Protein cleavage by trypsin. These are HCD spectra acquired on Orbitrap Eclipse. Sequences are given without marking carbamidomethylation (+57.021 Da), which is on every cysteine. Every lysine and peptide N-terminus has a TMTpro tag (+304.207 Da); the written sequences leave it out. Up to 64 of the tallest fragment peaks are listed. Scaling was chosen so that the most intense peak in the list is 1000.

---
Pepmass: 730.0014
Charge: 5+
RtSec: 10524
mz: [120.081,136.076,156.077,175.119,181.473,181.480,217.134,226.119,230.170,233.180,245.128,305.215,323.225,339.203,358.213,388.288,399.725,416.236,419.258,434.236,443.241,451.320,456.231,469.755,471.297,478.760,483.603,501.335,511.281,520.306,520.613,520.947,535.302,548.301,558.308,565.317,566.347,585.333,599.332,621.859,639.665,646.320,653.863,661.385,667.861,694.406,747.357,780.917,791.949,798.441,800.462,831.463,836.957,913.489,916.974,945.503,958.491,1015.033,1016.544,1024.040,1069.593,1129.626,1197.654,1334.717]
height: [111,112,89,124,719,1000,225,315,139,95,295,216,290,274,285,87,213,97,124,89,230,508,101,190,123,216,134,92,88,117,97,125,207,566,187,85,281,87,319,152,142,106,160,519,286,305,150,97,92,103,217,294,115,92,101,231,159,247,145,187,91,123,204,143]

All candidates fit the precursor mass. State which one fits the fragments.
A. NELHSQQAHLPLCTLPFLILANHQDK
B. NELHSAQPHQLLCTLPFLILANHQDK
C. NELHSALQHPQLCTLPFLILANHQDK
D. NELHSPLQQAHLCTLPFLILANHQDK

NELHSALQHPQLCTLPFLILANHQDK, choice C. Tally of matched b and y ions: 22 for A, 23 for B, 29 for C and 22 for D.

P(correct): 0.99
Assignments: 120.081: imm(F); 217.134: internal-PF-28; 226.119: internal-PQ; 245.128: internal-PF; 305.215: whole tag; 339.203: internal-PQL; 358.213: internal-LPF; 399.725: b4^2; 416.236: y4^2; 419.258: b1; 434.236: b5-18^2; 443.241: b5^2; 451.320: y1; 469.755: b6-18^2; 471.297: internal-LPFL; 478.760: b6^2; 520.306: a2; 520.613: b11^3; 520.947: b11^3 isotope; 535.302: b7^2; 548.301: b2; 558.308: b12^3; 565.317: y7^2; 566.347: y2; 599.332: b8^2; 621.859: y8^2; 661.385: b3; 667.861: b9^2; 694.406: y3; 791.949: y11-17^2; 798.441: b4; 800.462: y11^2; 831.463: y4; 836.957: b12^2; 916.974: b13^2; 945.503: y5; 958.491: b14-18^2; 1015.033: b15-18^2; 1016.544: y6; 1024.040: b15^2; 1069.593: b7; 1129.626: y7; 1197.654: b8; 1334.717: b9